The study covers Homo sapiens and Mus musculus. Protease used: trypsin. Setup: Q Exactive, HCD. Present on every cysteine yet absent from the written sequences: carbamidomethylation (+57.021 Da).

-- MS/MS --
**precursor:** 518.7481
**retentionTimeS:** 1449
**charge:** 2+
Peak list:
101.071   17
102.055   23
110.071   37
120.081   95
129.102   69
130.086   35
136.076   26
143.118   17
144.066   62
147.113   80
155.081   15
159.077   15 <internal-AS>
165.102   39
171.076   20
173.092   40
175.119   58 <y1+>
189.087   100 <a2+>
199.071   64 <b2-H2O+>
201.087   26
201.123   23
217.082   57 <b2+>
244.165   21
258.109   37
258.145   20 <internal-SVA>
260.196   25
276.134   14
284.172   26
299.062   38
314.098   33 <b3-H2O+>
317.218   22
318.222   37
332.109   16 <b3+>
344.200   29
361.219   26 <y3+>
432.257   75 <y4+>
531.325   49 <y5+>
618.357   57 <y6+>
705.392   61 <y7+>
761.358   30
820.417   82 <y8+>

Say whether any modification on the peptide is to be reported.
None to report.

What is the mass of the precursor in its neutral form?
Neutral mass = 2 × (m/z − 1.00728) = 1035.482 Da.

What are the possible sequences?
DTDSSVASVR [very strong, 99%]

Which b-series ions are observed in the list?
b2 and b3.

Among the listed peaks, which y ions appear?
y1, y3, y4, y5, y6, y7 and y8.